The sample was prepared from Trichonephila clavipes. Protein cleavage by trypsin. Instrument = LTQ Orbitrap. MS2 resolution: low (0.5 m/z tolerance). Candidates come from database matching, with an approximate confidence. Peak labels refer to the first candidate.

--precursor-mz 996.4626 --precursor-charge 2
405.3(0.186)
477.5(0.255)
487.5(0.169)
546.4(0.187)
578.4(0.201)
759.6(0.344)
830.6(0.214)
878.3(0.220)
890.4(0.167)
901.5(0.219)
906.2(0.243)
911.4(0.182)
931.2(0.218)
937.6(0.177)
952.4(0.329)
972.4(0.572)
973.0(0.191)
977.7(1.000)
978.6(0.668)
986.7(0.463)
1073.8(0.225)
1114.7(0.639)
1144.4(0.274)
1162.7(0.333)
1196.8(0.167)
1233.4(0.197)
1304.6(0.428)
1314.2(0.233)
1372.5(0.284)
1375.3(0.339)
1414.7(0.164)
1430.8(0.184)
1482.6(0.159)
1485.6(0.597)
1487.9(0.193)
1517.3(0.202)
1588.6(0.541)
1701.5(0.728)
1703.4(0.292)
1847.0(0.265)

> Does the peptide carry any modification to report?
No modification to report.

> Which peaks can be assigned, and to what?
546.4 y6+ | 759.6 y9+ | 830.6 y10+ | 901.5 y11+ | 972.4 y12+ | 1114.7 y14+ | 1430.8 y18+ | 1487.9 y19+ | 878.3 b11+ | 1162.7 b15+ | 1233.4 b16+ | 1304.6 b17+ | 1375.3 b18+ | 1588.6 b21+ | 1144.4 b15-H2O+

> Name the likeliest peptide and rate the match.
GGYGGLGGGSDAAAAAAAAAADGGR
Probability correct: 99%
Not ruled out: none close

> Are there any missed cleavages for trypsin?
There are none.

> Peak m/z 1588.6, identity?
It is b21+ at m/z 1588.6: the first 21 residues (GGYGGLGGGSDAAAAAAAAAA), charge 1+.

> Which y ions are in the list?
y6, y9, y10, y11, y12, y14, y18 and y19.

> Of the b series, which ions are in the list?
b11, b15, b16, b17, b18 and b21.